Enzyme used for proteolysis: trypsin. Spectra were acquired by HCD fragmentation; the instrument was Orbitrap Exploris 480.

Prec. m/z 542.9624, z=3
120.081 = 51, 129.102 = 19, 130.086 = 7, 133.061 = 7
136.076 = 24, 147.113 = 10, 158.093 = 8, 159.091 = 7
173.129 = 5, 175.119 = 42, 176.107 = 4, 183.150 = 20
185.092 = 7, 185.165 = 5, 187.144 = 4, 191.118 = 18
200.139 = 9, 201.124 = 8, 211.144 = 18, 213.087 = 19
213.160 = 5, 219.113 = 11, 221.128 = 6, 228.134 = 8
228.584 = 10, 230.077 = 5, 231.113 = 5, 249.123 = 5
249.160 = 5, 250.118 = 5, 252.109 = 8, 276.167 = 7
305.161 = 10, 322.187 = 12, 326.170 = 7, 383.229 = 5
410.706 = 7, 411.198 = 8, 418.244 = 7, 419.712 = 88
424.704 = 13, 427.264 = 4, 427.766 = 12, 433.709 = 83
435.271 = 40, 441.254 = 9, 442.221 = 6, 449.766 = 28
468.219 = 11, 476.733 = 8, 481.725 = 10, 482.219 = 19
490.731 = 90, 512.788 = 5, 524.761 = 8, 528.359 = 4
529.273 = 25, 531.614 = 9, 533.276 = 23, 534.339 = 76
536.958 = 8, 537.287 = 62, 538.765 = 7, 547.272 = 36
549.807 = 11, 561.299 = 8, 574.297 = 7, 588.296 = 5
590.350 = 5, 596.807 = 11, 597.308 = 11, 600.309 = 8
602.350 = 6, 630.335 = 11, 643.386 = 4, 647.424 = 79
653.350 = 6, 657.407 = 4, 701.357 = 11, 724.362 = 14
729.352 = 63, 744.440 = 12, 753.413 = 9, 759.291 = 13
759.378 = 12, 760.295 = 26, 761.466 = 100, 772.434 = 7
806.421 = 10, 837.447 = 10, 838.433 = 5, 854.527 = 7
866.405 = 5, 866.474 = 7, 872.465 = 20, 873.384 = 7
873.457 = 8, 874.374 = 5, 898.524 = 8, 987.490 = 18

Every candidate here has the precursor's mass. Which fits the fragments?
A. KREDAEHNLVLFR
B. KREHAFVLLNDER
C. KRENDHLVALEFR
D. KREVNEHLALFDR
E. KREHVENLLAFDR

A fits best. Looking at matched b and y ions, we get 18 for A, 1 for B, 3 for C, 2 for D and 2 for E.

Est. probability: 99%
Marked peaks: {"120.081": "immonium F", "158.093": "y1-17", "175.119": "y1", "185.165": "internal LV-28", "200.139": "internal NL-28", "213.160": "internal LV", "228.134": "internal NL", "252.109": "internal HN", "305.161": "y2-17", "322.187": "y2", "418.244": "y3-17", "424.704": "b7-18^2+", "433.709": "b7^2+", "435.271": "y3", "441.254": "y7-17^2+", "449.766": "y7^2+", "481.725": "b8-18^2+", "482.219": "b8-17^2+", "490.731": "b8^2+", "529.273": "b4", "534.339": "y4", "536.958": "precursor-18^3+", "537.287": "precursor-17^3+", "538.765": "b9-17^2+", "547.272": "b9^2+", "549.807": "y9^2+", "588.296": "b10-17^2+", "596.807": "b10^2+", "597.308": "b10^2+ iso1", "600.309": "b5", "647.424": "y5", "653.350": "b11^2+", "701.357": "a6", "729.352": "b6", "744.440": "y6-17", "761.466": "y6", "866.405": "b7", "898.524": "y7"}